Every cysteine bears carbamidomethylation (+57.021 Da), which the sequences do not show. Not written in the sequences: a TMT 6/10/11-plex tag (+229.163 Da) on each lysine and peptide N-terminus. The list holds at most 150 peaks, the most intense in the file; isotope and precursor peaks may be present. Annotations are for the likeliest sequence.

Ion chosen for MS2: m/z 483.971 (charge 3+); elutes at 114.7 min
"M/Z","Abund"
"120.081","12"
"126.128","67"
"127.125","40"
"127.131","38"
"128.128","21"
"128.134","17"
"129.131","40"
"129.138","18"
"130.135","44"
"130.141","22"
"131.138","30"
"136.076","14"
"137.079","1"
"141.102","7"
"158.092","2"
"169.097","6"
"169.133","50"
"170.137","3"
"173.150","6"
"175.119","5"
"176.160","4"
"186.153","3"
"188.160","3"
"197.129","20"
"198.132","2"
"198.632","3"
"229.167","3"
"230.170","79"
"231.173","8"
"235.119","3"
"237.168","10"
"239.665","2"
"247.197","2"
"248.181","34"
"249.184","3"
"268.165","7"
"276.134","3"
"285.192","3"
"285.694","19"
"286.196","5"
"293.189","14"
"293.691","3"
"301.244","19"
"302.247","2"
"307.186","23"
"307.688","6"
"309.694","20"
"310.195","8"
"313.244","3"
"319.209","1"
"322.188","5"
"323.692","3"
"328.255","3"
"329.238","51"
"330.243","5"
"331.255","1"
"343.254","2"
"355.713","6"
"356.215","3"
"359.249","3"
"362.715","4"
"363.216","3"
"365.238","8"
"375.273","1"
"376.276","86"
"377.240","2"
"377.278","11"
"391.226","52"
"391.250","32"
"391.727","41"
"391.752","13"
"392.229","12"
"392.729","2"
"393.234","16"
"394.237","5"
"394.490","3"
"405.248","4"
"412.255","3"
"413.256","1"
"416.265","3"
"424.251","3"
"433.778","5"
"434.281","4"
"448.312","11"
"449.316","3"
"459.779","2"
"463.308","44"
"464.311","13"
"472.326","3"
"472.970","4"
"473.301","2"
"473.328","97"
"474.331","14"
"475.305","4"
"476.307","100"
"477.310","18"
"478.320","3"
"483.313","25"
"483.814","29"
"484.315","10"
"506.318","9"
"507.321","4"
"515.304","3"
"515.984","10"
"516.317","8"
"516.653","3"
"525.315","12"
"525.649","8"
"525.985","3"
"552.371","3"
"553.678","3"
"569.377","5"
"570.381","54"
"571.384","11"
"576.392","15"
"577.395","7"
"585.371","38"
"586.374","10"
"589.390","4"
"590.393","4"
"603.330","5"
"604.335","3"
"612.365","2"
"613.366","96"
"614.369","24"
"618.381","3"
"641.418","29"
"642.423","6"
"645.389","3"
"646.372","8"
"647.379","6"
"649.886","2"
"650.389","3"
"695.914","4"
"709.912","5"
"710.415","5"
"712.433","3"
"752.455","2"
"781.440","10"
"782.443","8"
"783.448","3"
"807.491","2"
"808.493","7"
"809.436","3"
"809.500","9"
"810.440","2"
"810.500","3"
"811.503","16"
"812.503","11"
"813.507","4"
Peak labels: y1 +K = 376.276; y2 +P = 473.328; y2(2+) = 237.168; y3 +P = 570.381; y3(2+) = 285.694; y4 +A = 641.418; b1 +V = 329.238; b2 +F = 476.307; b3 +H = 613.366; b3(2+) = 307.186; b4 +P = 710.415; b4(2+) = 355.713; b5(2+) +V = 405.248; y1-NH3 = 359.249; y3-H2O = 552.371; a1 = 301.244; a2 = 448.312; a3 = 585.371; internal AP-CO = 141.102; internal AP = 169.097; internal PV-CO = 169.133; internal PV = 197.129; internal HP = 235.119; internal PVA = 268.165; imm. F = 120.081; tag ion = 230.170; reporter ion = 126.128; reporter ion = 127.125; reporter ion = 127.131; reporter ion = 128.128; reporter ion = 128.134; reporter ion = 129.131; reporter ion = 129.138; reporter ion = 130.135; reporter ion = 130.141; reporter ion = 131.138; internal PV-CO+i = 170.137; internal PV+i = 198.132; tag ion+i = 231.173; y3(2+)+i = 286.196; a1+i = 302.247; b3(2+)+i = 307.688; b1+i = 330.243; b4(2+)+i = 356.215; y1+i = 377.278; a2+i = 449.316; y2+i = 474.331; b2+i = 477.310; y3+i = 571.384; a3+i = 586.374; b3+i = 614.369; y4+i = 642.423
Best candidate: VFHPVAPPK
Assignment confidence: almost certain, 99%
Could also be: none
Modifications: only the fixed ones | Matched intensity: 64% | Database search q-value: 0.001 | Organism: Homo sapiens | Neutral mass: 1448.891 Da | Cleavage: one end was not made by the enzyme

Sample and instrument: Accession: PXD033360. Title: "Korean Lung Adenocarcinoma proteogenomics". The sample was taken from Homo sapiens. The sample: material: lung tissue; clinical group: never-smoker lung adenocarcinoma without EGFR or ALK alteration; extract: tryptic peptides, high-pH reversed-phase fraction, global proteome; fraction: 23. Peptides were generated by digestion with trypsin. Instrument: Q Exactive; fragmentation: HCD.